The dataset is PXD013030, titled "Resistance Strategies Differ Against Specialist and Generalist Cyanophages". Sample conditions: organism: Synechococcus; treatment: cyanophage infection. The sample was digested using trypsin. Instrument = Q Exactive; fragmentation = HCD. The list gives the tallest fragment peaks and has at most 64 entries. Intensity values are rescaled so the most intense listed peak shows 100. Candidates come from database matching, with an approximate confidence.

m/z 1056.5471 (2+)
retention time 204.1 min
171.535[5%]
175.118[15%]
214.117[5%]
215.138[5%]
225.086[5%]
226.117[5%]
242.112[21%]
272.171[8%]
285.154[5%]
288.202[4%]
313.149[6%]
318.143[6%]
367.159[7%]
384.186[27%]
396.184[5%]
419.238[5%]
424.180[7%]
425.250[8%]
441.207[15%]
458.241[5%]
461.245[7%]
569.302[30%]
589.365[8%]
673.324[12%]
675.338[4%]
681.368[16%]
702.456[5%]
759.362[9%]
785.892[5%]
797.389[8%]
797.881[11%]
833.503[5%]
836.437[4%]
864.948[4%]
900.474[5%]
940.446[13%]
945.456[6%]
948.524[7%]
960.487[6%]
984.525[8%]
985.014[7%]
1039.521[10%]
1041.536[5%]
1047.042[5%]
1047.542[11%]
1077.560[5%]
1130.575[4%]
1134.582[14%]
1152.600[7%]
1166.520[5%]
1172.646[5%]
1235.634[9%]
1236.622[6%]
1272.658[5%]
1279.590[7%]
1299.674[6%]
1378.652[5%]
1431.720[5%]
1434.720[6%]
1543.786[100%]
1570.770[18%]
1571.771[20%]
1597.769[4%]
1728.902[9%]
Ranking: {"[+57.0215]-SPAAGKPFFLVGSDYVFPR": "70%", "anything else": "30%"}
Measured neutral mass: 2111.080 Da
Fragment matches: [(175.118, "y1"), (214.117, "a2"), (242.112, "b2"), (272.171, "y2"), (285.154, "a3"), (313.149, "b3"), (384.186, "b4"), (419.238, "y3"), (425.250, "int(PAAGK)"), (441.207, "b5"), (569.302, "b6"), (681.368, "y5"), (836.437, "y14++"), (864.948, "y15++"), (900.474, "y16++"), (940.446, "y8"), (960.487, "b9"), (984.525, "y18++"), (1039.521, "y9"), (1047.542, "prec-H2O++"), (1134.582, "y10-H2O"), (1152.600, "y10"), (1172.646, "b11"), (1299.674, "y11"), (1431.720, "b14"), (1543.786, "y13"), (1728.902, "y15")]